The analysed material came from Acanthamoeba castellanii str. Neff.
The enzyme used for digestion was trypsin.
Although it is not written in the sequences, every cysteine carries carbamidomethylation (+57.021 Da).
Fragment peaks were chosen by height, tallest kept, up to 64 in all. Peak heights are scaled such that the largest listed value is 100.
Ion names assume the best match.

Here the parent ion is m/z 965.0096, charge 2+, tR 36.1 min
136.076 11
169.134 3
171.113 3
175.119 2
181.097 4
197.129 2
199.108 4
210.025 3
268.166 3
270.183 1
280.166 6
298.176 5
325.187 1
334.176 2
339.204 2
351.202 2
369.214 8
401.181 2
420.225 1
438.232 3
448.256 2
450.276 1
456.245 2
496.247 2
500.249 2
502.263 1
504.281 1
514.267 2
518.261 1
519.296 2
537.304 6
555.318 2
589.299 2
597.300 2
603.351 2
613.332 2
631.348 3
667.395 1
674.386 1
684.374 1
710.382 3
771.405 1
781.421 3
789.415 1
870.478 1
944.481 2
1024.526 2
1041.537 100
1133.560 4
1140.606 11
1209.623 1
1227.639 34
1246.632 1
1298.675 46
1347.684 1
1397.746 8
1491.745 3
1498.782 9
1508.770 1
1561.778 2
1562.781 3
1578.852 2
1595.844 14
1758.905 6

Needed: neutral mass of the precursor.
1928.005 Da, found by subtracting 1.00728 from the m/z and multiplying the difference by 2.

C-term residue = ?
R = arginine.

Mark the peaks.
* 136.08 = imm. Y
* 169.13 = VP-CO internal
* 171.11 = b2
* 175.12 = y1
* 181.10 = PT-H2O internal
* 197.13 = VP internal
* 199.11 = PT internal
* 280.17 = PTV-H2O internal
* 298.18 = PTV internal
* 334.18 = b3
* 369.21 = PTVA internal
* 456.25 = PTVAS internal
* 496.25 = y4
* 514.27 = b5-H2O
* 555.32 = PTVASV internal
* 597.30 = y5
* 603.35 = a6
* 613.33 = b6-H2O
* 631.35 = b6
* 684.37 = b7-H2O
* 710.38 = y6
* 771.41 = b8-H2O
* 781.42 = y7
* 789.42 = b8
* 870.48 = b9-H2O
* 944.48 = y8
* 1041.54 = y9
* 1140.61 = y10
* 1209.62 = y11-H2O
* 1227.64 = y11
* 1298.68 = y12
* 1397.75 = y13
* 1498.78 = y14
* 1595.84 = y15
* 1758.91 = y16

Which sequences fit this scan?
1. IGYPTVASVPYALTSSFR: confident

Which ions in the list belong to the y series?
y1, y4, y5, y6, y7, y8, y9, y10, y11, y12, y13, y14, y15 and y16.